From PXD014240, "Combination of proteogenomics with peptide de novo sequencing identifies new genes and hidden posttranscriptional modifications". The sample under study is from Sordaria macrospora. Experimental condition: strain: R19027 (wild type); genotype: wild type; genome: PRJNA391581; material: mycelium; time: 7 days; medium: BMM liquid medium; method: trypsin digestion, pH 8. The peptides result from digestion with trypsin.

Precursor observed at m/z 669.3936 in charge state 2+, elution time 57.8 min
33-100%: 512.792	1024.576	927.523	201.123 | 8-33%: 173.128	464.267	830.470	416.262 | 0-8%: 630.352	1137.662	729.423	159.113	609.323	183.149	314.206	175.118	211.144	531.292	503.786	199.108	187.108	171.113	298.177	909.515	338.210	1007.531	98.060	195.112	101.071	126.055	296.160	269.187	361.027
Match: TVLPPTVVDQIR, probability 99%
Formula: C60H104N16O18
Error: +0.9 ppm
Explained intensity: 96%
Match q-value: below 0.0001
Taxon: Sordaria macrospora
Precursor neutral mass: 1336.773 Da
Order not shown by the fragments: T1-V2, Q10-I11
Identified fragments: {"y9++": 512.79, "y9": 1024.58, "y8": 927.52, "b2": 201.12, "a2": 173.13, "y8++": 464.27, "y7": 830.47, "y3": 416.26, "y5": 630.35, "y10": 1137.66, "y6": 729.42, "int PPTVVD": 609.32, "int LP-CO": 183.15, "b3": 314.21, "y1": 175.12, "int LP": 211.14, "y4": 531.29, "y9-H2O++": 503.79, "int PT": 199.11, "int PT-CO": 171.11, "int PTV": 298.18, "y8-H2O": 909.52, "int PP": 195.11, "immonium Q": 101.07, "int PPT": 296.16}